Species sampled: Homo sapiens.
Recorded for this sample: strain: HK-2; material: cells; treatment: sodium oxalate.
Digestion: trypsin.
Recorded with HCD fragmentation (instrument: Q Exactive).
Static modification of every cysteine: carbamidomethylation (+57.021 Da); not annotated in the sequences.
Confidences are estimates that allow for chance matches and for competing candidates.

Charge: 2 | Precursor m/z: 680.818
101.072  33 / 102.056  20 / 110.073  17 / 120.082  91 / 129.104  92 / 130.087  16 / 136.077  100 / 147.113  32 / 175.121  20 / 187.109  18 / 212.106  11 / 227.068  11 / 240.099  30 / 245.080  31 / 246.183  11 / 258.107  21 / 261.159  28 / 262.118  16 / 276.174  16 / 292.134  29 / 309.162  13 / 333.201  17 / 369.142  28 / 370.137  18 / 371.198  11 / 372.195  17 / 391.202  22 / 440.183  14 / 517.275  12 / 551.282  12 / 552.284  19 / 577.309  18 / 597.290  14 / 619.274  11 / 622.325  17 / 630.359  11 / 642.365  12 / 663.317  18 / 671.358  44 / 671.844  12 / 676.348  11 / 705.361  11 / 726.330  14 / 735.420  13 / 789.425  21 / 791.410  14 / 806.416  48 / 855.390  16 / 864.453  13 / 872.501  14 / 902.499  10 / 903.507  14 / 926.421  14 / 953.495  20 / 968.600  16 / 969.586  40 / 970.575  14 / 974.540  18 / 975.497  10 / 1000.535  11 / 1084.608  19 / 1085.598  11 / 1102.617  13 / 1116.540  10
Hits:
* EDYFTQAMEVK, 99%
Backbone bonds with an ion: 7 of 10
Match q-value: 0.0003
Protein match: Leucine-rich PPR motif-containing protein, mitochondrial (LRPPRC, P42704)
Protein positions: 1080-1090
Taxon: Homo sapiens
Peak assignments: 147.113 y1 | 246.183 y2 | 577.309 y5 | 705.361 y6 | 806.416 y7 | 953.495 y8 | 1116.540 y9 | 245.080 b2 | 129.104 y1-H2O | 130.087 y1-NH3 | 227.068 b2-H2O | 102.056 a1 | 101.072 immonium Q | 120.082 immonium F | 136.077 immonium Y